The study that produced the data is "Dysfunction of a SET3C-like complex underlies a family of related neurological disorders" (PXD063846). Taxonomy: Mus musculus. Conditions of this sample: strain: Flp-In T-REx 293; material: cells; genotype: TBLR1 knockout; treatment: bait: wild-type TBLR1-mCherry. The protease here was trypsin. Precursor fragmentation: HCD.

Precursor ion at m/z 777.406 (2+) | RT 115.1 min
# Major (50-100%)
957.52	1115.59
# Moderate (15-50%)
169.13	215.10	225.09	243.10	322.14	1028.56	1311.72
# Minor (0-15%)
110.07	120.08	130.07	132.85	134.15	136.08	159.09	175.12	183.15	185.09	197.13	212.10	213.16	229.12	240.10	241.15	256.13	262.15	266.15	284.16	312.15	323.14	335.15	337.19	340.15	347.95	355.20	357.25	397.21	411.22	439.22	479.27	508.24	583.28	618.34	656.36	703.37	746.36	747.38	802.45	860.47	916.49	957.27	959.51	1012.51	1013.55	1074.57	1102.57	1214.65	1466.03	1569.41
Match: [+26.0157]-ESPVSAPLEGLIC[+57.0215]R
Conf.: strong
Theoretical neutral mass: 1552.7919 Da; Explained intensity: 76%; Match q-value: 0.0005; Source protein: Nuclear receptor corepressor 1 (Ncor1, Q60974); Protein positions: 1273-1286; Organism: Mus musculus; Order not shown by the fragments: E1-S2, G10-I12
Ion assignments: 169.13 is int. PV-CO | 175.12 is y_1 | 185.09 is int. SP | 197.13 is int. PV | 215.10 is a_2 | 225.09 is b_2-H2O | 243.10 is b_2 | 256.13 is int. SAP | 266.15 is int. SPV-H2O | 284.16 is int. SPV | 312.15 is a_3 | 322.14 is b_3-H2O | 335.15 is y_2 | 340.15 is b_3 | 355.20 is int. PVSA | 397.21 is int. PLEG | 411.22 is a_4 | 439.22 is b_4 | 479.27 is y_8 2+ | 508.24 is b_5-H2O | 618.34 is y_5 | 656.36 is y_12 2+ | 747.38 is y_6 | 860.47 is y_7 | 957.52 is y_8 | 1028.56 is y_9 | 1115.59 is y_10 | 1214.65 is y_11 | 1311.72 is y_12